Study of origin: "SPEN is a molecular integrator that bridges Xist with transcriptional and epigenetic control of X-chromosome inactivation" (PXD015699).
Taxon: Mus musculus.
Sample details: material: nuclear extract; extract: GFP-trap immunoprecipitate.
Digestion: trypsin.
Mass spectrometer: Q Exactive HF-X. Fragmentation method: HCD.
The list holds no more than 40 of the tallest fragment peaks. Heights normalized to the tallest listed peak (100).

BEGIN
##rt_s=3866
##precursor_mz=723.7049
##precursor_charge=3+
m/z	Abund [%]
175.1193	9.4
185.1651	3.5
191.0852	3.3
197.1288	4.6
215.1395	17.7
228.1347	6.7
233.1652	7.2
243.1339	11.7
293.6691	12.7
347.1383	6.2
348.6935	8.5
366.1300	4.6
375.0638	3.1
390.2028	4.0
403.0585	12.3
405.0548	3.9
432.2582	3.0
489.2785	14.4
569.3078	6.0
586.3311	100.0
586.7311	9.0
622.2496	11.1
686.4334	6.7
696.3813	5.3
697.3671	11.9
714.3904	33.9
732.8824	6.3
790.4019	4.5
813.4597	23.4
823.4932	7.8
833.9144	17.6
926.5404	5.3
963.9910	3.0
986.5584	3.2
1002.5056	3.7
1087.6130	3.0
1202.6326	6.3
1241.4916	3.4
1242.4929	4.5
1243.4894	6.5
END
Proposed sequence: ELFISDYVDTYHAAALRGK
Confidence: very strong, 99%
Runners-up: none found
Mods: none | Calculated mass: 2168.0902 Da | Precursor mass error: +1.2 ppm | Intensity explained: 23% | Bond coverage: 10 of 18 | Protein match: Arginine-glutamic acid dipeptide repeats protein (Rere, Q80TZ9) | Species: Mus musculus | Measured neutral mass: 2168.093 Da
Explained peaks:
mz,ion
215.1395,a2
243.1339,b2
366.1300,int(SDY)
390.2028,b3
686.4334,y7
732.8824,y13++
790.4019,y14++
823.4932,y8
833.9144,y15++
963.9910,y17++
986.5584,y9
1087.6130,y10
1202.6326,y11